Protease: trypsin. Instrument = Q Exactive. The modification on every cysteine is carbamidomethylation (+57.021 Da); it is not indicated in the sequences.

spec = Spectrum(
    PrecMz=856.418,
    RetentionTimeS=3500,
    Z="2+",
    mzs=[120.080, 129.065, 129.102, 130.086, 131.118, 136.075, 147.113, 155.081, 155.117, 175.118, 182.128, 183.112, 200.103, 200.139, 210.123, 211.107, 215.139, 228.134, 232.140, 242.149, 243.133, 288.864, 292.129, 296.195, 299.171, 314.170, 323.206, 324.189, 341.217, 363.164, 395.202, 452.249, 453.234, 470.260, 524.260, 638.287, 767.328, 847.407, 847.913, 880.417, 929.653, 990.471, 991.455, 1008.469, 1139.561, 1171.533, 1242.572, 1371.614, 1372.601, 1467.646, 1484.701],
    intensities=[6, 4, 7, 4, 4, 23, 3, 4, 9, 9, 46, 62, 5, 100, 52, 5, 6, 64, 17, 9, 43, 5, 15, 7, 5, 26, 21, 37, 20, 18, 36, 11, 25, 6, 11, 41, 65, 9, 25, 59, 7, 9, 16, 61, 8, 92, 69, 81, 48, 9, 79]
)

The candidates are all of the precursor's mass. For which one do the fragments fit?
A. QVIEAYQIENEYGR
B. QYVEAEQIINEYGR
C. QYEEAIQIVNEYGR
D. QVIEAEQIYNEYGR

Answer: A (QVIEAYQIENEYGR).

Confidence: firm
Peak identities:
200.139,a2
1171.533,y9
1371.614,y11
1484.701,y12
1242.572,y10
767.328,y6
228.134,b2
1008.469,y8
880.417,y7
210.123,b2-H2O
243.133,int. IE
638.287,y5
324.189,b3-NH3
395.202,y3
314.170,int. IEA
453.234,b4-NH3
136.075,imm. Y
323.206,b3-H2O
341.217,b3
363.164,int. AYQ
232.140,y2
292.129,int. YQ
452.249,b4-H2O
847.407,parent-H2O(2+)
242.149,int. QI
175.118,y1
215.139,int. IE-CO
470.260,b4
211.107,b2-NH3